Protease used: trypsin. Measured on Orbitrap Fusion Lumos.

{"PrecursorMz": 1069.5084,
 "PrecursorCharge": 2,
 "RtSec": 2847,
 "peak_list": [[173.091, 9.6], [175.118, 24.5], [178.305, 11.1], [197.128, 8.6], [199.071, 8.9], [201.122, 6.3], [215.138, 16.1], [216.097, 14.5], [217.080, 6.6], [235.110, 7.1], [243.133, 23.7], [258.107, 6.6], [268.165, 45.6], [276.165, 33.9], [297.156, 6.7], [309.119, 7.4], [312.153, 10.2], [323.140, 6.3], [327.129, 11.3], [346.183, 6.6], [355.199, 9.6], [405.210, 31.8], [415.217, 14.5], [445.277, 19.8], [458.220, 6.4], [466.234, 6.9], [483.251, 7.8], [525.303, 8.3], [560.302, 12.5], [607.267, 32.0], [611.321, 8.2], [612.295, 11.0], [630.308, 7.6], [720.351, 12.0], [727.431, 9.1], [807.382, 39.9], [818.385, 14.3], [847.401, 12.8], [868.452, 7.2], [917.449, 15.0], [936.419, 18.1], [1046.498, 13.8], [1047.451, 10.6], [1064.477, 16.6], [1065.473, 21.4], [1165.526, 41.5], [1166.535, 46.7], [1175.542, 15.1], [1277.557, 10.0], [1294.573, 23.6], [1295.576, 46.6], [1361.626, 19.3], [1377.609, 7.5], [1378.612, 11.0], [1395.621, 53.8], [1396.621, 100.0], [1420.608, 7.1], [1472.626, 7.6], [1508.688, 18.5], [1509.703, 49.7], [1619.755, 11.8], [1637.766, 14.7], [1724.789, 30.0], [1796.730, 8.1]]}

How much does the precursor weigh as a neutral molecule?
From (m/z − 1.00728) × 2 we get 2137.002 Da.

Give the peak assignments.
175.118 = y1 +R; 276.165 = y2 +T; 405.210 = y3 +E; 607.267 = y5 +SD; 720.351 = y6 +L; 807.382 = y7 +S; 936.419 = y8 +E; 1064.477 = y9 +Q; 1165.526 = y10 +T; 1294.573 = y11 +E; 847.401 = y15++; 1047.451 = y9-NH3; 1277.557 = y11-NH3; 415.217 = int(LAET); 458.220 = int(LESQ); 1065.473 = y9 M+1; 1166.535 = y10 M+1

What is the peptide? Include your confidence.
AMLESQLAETQESLSDETR [probable, 90%]

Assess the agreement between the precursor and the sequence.
Error +8.3 ppm vs. calculated m/z 1069.4995.